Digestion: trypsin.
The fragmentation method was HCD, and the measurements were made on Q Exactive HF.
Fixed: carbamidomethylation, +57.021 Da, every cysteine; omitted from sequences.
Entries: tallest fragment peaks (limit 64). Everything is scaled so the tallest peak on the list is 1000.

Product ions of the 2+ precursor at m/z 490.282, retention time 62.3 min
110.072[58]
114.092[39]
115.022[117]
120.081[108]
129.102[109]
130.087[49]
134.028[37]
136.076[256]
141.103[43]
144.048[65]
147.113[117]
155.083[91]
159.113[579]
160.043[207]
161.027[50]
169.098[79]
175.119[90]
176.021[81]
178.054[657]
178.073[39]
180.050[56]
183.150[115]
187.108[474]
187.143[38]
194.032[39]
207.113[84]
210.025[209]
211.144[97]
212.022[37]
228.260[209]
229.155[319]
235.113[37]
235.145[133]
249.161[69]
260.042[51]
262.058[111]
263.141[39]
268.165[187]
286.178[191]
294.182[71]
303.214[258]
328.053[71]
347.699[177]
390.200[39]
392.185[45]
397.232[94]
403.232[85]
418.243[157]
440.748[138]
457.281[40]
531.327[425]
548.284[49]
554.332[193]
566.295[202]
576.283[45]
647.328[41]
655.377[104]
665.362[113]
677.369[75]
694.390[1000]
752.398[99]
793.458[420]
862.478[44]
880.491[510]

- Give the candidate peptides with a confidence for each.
  VSVYLDRK
Probability: 99%
Lower-ranked matches: none

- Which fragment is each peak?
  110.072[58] ?
114.092[39] ?
115.022[117] ?
120.081[108] ?
129.102[109] y1-H2O
130.087[49] y1-NH3
134.028[37] ?
136.076[256] imm Y
141.103[43] ?
144.048[65] ?
147.113[117] y1
155.083[91] ?
159.113[579] a2
160.043[207] ?
161.027[50] ?
169.098[79] b2-H2O
175.119[90] ?
176.021[81] ?
178.054[657] ?
178.073[39] ?
180.050[56] ?
183.150[115] ?
187.108[474] b2
187.143[38] ?
194.032[39] ?
207.113[84] ?
210.025[209] ?
211.144[97] ?
212.022[37] ?
228.260[209] ?
229.155[319] ?
235.113[37] ?
235.145[133] int(VY-CO)
249.161[69] ?
260.042[51] ?
262.058[111] ?
263.141[39] int(VY)
268.165[187] b3-H2O
286.178[191] b3
294.182[71] ?
303.214[258] y2
328.053[71] ?
347.699[177] y5²⁺
390.200[39] ?
392.185[45] int(YLD)
397.232[94] y6²⁺
403.232[85] ?
418.243[157] y3
440.748[138] y7²⁺
457.281[40] ?
531.327[425] y4
548.284[49] int(YLDR)
554.332[193] ?
566.295[202] ?
576.283[45] ?
647.328[41] ?
655.377[104] ?
665.362[113] ?
677.369[75] y5-NH3
694.390[1000] y5
752.398[99] ?
793.458[420] y6
862.478[44] y7-H2O
880.491[510] y7

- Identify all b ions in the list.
  b2 and b3.

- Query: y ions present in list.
  y1, y2, y3, y4, y5, y6 and y7.

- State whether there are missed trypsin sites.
  Missed after R7; count 1.